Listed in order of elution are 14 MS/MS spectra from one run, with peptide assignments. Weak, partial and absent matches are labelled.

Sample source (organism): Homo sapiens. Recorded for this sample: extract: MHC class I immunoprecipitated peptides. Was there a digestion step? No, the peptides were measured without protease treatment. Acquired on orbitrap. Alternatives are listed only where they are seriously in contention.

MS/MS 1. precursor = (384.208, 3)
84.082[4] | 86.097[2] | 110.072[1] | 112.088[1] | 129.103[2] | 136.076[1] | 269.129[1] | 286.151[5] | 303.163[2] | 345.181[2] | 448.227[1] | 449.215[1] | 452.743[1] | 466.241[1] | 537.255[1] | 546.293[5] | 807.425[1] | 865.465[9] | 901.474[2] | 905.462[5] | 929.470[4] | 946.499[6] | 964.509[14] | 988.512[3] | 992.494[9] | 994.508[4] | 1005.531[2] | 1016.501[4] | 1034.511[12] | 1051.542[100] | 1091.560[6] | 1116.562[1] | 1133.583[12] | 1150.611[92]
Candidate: REYRGQRSV
Match probability: 90%
Protein: Endoplasmic reticulum resident protein 44 (ERP44, Q9BS26); Position in protein: 121-129
Fragment matches: 865.465 (y7+); 994.508 (y8+); 286.151 (b2+); 449.215 (b3+); 303.163 (b4++); 946.499 (b7+); 929.470 (b7-NH3+); 1016.501 (b8-NH3+); 1150.611 (precursor+); 112.088 (immonium R-NH3); 136.076 (immonium Y)

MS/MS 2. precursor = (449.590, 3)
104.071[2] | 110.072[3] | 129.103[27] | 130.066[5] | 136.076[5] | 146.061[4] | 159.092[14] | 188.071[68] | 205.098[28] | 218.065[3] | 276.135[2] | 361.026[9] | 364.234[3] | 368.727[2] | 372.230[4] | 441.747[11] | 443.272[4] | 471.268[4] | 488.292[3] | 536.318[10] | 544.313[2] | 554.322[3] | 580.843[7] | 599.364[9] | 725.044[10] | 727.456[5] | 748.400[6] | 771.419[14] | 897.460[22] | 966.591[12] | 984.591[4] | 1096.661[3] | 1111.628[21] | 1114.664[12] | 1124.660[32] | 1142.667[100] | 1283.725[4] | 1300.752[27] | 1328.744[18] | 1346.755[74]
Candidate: RINSKKKESAW
Match probability: 99%
Protein: H(+)/Cl(-) exchange transporter 3 (CLCN3, P51790); Position in protein: 106-116
Fragment matches: 205.098 (y1+); 276.135 (y2+); 748.400 (y6+); 471.268 (b4+); 599.364 (b5+); 727.456 (b6+); 364.234 (b6++); 984.591 (b8+); 536.318 (b9++); 1142.667 (b10+); 966.591 (b8-H2O+); 1124.660 (b10-H2O+); 443.272 (a4+); 1114.664 (a10+); 1346.755 (precursor+); 159.092 (immonium W)

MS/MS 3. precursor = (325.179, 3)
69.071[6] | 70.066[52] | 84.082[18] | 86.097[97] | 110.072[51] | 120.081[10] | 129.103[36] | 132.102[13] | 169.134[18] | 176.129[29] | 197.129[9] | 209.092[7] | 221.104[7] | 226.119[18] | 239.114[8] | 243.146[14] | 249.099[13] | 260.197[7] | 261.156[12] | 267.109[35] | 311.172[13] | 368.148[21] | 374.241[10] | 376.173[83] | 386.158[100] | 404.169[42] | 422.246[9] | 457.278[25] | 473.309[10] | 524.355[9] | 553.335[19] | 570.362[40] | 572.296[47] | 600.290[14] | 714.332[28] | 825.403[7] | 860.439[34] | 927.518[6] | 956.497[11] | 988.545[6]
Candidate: HEHPVNKI
Match probability: 99%
Protein: Disabled homolog 2 (DAB2, P98082); Position in protein: 114-121
Fragment matches: 132.102 (y1+); 260.197 (y2+); 374.241 (y3+); 473.309 (y4+); 570.362 (y5+); 267.109 (b2+); 404.169 (b3+); 600.290 (b5+); 714.332 (b6+); 553.335 (y5-NH3+); 249.099 (b2-H2O+); 386.158 (b3-H2O+); 825.403 (b7-NH3+); 239.114 (a2+); 376.173 (a3+); 572.296 (a5+); 169.134 (internal PV-CO); 197.129 (internal PV); 243.146 (internal NK); 311.172 (internal PVN); 70.066 (immonium P); 84.082 (immonium K-NH3); 86.097 (immonium L/I); 110.072 (immonium H)

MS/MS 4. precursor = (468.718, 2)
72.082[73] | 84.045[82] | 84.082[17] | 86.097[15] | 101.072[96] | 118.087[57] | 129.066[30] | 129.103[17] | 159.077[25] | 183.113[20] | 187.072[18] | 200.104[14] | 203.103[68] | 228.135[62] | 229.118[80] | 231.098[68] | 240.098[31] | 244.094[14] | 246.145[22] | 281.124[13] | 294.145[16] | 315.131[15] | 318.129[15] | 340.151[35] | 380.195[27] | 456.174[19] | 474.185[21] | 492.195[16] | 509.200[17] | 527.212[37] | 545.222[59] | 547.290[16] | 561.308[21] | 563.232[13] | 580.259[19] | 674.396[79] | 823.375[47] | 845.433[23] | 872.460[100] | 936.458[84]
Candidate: TESSSAQQV
Match probability: 99%
Protein: Bromodomain-containing protein 2 (BRD2, P25440); Position in protein: 761-769
Fragment matches: 118.087 (y1+); 246.145 (y2+); 231.098 (b2+); 318.129 (b3+); 492.195 (b5+); 563.232 (b6+); 228.135 (y2-H2O+); 229.118 (y2-NH3+); 474.185 (b5-H2O+); 545.222 (b6-H2O+); 203.103 (a2+); 72.082 (immonium V); 84.045 (immonium E-H2O); 101.072 (immonium Q)

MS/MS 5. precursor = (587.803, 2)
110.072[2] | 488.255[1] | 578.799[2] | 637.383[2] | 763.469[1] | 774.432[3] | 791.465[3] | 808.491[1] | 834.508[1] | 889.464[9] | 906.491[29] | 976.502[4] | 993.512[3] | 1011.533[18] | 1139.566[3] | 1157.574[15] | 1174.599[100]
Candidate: RLREVHDSY
Match probability: 90%
Protein: Synemin (SYNM, O15061); Position in protein: 179-187
Fragment matches: 791.465 (b6+); 906.491 (b7+); 993.512 (b8+); 637.383 (b5-NH3+); 774.432 (b6-NH3+); 889.464 (b7-NH3+); 976.502 (b8-NH3+); 488.255 (b8-H2O++); 763.469 (a6+); 578.799 (precursor-H2O++); 1174.599 (precursor+); 110.072 (immonium H)

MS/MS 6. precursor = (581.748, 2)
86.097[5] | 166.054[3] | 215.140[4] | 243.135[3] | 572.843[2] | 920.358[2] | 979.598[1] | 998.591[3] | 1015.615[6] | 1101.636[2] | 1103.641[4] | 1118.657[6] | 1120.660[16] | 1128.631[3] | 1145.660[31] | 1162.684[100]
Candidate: LEMEHTQQM(+15.99)
Match probability: 60%
Other candidates: LEM(+15.99)EHTQQM (30%)
Localization is not certain.
Protein: Dysbindin (DTNBP1, Q96EV8); Position in protein: 182-190
Fragment matches, assuming the first: 166.054 (y1+); 920.358 (y7+); 243.135 (b2+); 215.140 (a2+); 86.097 (immonium L/I)

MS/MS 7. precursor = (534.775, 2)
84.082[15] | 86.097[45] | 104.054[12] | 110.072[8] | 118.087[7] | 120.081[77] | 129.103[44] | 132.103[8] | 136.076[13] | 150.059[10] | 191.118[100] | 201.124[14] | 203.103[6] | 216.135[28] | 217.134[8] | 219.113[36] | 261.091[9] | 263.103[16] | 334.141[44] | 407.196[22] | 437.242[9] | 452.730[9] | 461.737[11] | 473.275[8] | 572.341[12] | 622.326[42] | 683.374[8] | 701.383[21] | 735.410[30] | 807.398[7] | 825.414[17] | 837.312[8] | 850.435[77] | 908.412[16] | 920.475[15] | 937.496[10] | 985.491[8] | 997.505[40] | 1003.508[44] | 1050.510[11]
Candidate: AFDISKKEM
Match probability: 99%
Protein: 14-3-3 protein theta (YWHAQ, P27348); Position in protein: 152-160
Fragment matches: 150.059 (y1+); 407.196 (y3+); 622.326 (y5+); 735.410 (y6+); 850.435 (y7+); 997.505 (y8+); 219.113 (b2+); 334.141 (b3+); 261.091 (y2-H2O+); 191.118 (a2+); 201.124 (internal IS); 216.135 (internal SK); 263.103 (internal FD); 473.275 (internal SKKE); 84.082 (immonium K-NH3); 86.097 (immonium L/I); 104.054 (immonium M); 120.081 (immonium F)

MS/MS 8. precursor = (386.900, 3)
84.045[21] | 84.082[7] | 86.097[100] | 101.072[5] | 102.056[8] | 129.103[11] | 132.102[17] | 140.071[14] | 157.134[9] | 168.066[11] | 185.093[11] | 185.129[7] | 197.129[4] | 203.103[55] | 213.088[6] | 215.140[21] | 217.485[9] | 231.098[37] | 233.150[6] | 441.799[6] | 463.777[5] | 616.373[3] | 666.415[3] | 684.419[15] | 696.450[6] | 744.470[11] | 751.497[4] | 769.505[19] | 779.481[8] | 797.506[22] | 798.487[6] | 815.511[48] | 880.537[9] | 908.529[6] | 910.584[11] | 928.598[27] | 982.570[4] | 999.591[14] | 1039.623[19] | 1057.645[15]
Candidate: TEIAKRLNTI
Match probability: 99%
Fragment matches: 132.102 (y1+); 233.150 (y2+); 616.373 (y5+); 744.470 (y6+); 815.511 (y7+); 928.598 (y8+); 1057.645 (y9+); 231.098 (b2+); 463.777 (b8++); 215.140 (y2-H2O+); 797.506 (y7-H2O+); 798.487 (y7-NH3+); 910.584 (y8-H2O+); 1039.623 (y9-H2O+); 213.088 (b2-H2O+); 908.529 (b8-H2O+); 203.103 (a2+); 157.134 (internal IA-CO); 185.129 (internal IA); 84.045 (immonium E-H2O); 84.082 (immonium K-NH3); 86.097 (immonium L/I); 102.056 (immonium E)

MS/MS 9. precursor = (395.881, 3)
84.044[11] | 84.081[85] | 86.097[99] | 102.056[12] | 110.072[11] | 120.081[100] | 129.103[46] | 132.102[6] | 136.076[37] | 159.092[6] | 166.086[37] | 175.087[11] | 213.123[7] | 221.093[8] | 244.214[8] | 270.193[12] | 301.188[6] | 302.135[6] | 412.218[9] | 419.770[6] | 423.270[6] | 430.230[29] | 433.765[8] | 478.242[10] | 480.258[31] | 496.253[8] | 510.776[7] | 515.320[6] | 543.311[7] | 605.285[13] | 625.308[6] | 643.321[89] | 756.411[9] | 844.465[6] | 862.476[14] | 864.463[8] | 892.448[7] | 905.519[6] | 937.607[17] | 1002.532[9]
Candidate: KTAEIYRASF
Match probability: 99%
Protein: Protein N-terminal asparagine amidohydrolase (NTAN1, Q96AB6); Position in protein: 185-194
Fragment matches: 166.086 (y1+); 480.258 (y4+); 643.321 (y5+); 756.411 (y6+); 301.188 (b3+); 430.230 (b4+); 543.311 (b5+); 862.476 (b7+); 510.776 (b9++); 625.308 (y5-H2O+); 213.123 (b2-NH3+); 412.218 (b4-H2O+); 844.465 (b7-H2O+); 1002.532 (b9-H2O+); 515.320 (a5+); 302.135 (internal TAE); 478.242 (internal YRAS); 84.044 (immonium E-H2O); 84.081 (immonium K-NH3); 86.097 (immonium L/I); 102.056 (immonium E); 120.081 (immonium F); 136.076 (immonium Y)

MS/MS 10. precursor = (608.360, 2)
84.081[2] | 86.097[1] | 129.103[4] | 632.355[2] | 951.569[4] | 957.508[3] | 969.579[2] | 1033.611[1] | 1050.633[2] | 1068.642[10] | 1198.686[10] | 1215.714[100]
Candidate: KIWRPNRVF
Match probability: 90%
Protein: Ras-related protein Rab-40C (RAB40C, Q96S21); Position in protein: 182-190
Fragment matches: 632.355 (y5+); 951.569 (b7+); 1050.633 (b8+); 957.508 (y7-NH3+); 1033.611 (b8-NH3+); 1215.714 (precursor+); 84.081 (immonium K-NH3); 86.097 (immonium L/I)

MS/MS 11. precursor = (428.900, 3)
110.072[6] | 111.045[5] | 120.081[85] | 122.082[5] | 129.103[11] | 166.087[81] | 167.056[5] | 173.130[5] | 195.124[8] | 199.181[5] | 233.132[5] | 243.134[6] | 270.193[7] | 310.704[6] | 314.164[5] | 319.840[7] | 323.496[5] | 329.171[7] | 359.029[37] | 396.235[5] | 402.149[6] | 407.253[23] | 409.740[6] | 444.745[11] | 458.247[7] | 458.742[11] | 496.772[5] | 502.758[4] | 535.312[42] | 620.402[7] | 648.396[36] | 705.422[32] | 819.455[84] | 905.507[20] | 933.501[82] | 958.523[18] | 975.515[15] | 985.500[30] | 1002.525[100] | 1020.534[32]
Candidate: RLHQLGNNSVF
Match probability: 99%
Protein: E3 ubiquitin-protein transferase MAEA (MAEA, Q7L5Y9); Position in protein: 276-286
Fragment matches: 166.087 (y1+); 270.193 (b2+); 407.253 (b3+); 535.312 (b4+); 648.396 (b5+); 705.422 (b6+); 819.455 (b7+); 933.501 (b8+); 1020.534 (b9+); 195.124 (b3-H2O++); 458.247 (b8-H2O++); 458.742 (b8-NH3++); 1002.525 (b9-H2O+); 620.402 (a5+); 905.507 (a8+); 110.072 (immonium H); 120.081 (immonium F)

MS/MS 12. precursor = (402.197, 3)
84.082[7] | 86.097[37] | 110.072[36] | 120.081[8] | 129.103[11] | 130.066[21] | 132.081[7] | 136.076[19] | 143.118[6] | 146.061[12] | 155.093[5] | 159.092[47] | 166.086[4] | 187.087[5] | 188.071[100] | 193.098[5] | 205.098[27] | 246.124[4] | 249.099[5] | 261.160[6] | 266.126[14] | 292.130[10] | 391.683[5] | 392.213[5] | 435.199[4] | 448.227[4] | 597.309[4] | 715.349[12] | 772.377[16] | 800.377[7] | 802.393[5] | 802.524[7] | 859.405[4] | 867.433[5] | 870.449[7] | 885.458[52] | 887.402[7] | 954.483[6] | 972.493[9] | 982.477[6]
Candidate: HQKEGYGLSW
Match probability: 90%
Fragment matches: 205.098 (y1+); 292.130 (y2+); 266.126 (b2+); 800.377 (b7+); 187.087 (y1-H2O+); 249.099 (b2-NH3+); 391.683 (b7-H2O++); 448.227 (b8-H2O++); 982.477 (b9-H2O+); 772.377 (a7+); 84.082 (immonium K-NH3); 86.097 (immonium L/I); 110.072 (immonium H); 136.076 (immonium Y); 159.092 (immonium W)

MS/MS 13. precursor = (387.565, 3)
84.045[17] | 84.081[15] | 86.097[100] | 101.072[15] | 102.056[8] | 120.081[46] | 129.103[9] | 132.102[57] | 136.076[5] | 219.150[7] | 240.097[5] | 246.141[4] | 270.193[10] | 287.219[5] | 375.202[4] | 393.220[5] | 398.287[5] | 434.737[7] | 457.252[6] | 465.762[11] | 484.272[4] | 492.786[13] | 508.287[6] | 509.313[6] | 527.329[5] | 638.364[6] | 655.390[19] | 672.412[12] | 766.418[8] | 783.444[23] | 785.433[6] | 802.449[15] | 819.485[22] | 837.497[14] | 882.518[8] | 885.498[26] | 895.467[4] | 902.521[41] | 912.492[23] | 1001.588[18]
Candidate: RLKEQQFVI
Match probability: 99%
Protein: E3 SUMO-protein ligase ZBED1 (ZBED1, O96006); Position in protein: 363-371
Fragment matches: 132.102 (y1+); 270.193 (b2+); 398.287 (b3+); 527.329 (b4+); 655.390 (b5+); 783.444 (b6+); 465.762 (b7++); 509.313 (b4-H2O+); 638.364 (b5-NH3+); 766.418 (b6-NH3+); 912.492 (b7-H2O+); 457.252 (b7-NH3++); 375.202 (internal QFV); 84.045 (immonium E-H2O); 84.081 (immonium K-NH3); 86.097 (immonium L/I); 101.072 (immonium Q); 102.056 (immonium E); 120.081 (immonium F)

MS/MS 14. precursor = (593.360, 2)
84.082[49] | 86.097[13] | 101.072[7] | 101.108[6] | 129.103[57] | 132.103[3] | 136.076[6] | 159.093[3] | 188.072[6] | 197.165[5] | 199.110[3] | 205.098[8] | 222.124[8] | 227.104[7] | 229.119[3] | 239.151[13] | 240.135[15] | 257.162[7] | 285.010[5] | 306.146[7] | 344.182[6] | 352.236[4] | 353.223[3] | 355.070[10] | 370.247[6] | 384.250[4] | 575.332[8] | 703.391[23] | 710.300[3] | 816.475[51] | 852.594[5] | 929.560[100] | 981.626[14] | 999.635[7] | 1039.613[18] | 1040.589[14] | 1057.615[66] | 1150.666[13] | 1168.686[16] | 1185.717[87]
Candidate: KQIIQRITW
Match probability: 99%
Protein: Dual serine/threonine and tyrosine protein kinase (DSTYK, Q6XUX3); Position in protein: 546-554
Fragment matches: 205.098 (y1+); 306.146 (y2+); 575.332 (y4+); 703.391 (y5+); 816.475 (y6+); 929.560 (y7+); 1057.615 (y8+); 257.162 (b2+); 370.247 (b3+); 384.250 (b6++); 981.626 (b8+); 1039.613 (y8-H2O+); 1040.589 (y8-NH3+); 239.151 (b2-H2O+); 240.135 (b2-NH3+); 352.236 (b3-H2O+); 353.223 (b3-NH3+); 101.108 (a1+); 1185.717 (precursor+); 84.082 (immonium K-NH3); 86.097 (immonium L/I); 101.072 (immonium Q); 159.093 (immonium W)